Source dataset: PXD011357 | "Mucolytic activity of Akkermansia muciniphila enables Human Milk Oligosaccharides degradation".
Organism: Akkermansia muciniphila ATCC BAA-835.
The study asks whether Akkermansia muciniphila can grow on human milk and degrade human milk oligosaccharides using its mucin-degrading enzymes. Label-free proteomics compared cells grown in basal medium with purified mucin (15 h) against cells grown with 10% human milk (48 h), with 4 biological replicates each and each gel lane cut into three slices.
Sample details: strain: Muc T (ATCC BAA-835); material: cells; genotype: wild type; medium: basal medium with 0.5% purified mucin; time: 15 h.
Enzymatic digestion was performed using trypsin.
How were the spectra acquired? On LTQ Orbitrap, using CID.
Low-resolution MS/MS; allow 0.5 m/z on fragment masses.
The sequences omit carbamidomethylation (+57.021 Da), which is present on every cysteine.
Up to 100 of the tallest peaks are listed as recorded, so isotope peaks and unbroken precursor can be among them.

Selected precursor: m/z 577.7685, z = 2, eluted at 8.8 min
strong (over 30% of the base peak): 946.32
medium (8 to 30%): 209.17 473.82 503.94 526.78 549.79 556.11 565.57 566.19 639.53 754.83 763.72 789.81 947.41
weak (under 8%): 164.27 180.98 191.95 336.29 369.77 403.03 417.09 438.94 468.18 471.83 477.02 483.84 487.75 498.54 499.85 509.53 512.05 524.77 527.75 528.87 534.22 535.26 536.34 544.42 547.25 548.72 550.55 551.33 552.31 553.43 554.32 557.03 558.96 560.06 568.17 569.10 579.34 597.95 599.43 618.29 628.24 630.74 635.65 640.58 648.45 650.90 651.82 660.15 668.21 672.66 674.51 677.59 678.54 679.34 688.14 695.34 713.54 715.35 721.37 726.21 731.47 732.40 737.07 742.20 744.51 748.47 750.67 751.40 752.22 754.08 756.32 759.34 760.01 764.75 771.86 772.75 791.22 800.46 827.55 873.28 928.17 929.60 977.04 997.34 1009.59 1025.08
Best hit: AHPGAEDVCAK
ID confidence: good
PTMs: only the fixed ones | Elemental formula: C47H75N15O17S | Monoisotopic mass: 1153.5186 Da | Precursor mass error: +3.3 ppm | Matched intensity: 34% | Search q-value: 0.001 | Organism: Akkermansia muciniphila | Residues the ladder does not order: A1-H2, P3-K11
Annotated peaks:
946.32	y9
947.41	y9 isotope
209.17	b2
473.82	y9^2
759.34	b8-H2O
535.26	a6